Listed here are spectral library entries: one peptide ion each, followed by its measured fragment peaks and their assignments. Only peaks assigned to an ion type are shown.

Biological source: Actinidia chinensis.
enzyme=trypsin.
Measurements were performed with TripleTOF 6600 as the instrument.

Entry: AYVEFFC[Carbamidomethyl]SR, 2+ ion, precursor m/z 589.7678
120.080/2 = imm. F
136.076/16 = imm. Y
201.124/3 = internal VE-CO
207.114/40 = a2
229.119/10 = internal VE
235.109/53 = b2
262.151/4 = y2
263.140/2 = internal YV
334.177/16 = b3
358.666/1 = y5²⁺
376.189/2 = internal VEF
392.182/2 = internal YVE
422.183/8 = y3
463.218/7 = b4
472.718/8 = y7²⁺
569.251/32 = y4
610.285/2 = b5
716.321/70 = y5
757.356/1 = b6
827.354/4 = y6-H2O
845.363/100 = y6
926.422/2 = y7-H2O
944.433/81 = y7
Conf.: very strong, 99%

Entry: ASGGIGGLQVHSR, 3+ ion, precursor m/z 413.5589
131.083/33 = a2
159.075/49 = b2
228.134/8 = internal QV
407.560/29 = prec-H2O³⁺
427.233/93 = y8²⁺
498.275/21 = y4
512.279/17 = y10²⁺
540.801/100 = y11²⁺
584.321/46 = y12²⁺
796.451/8 = y7
853.467/25 = y8
Conf.: very strong, 99%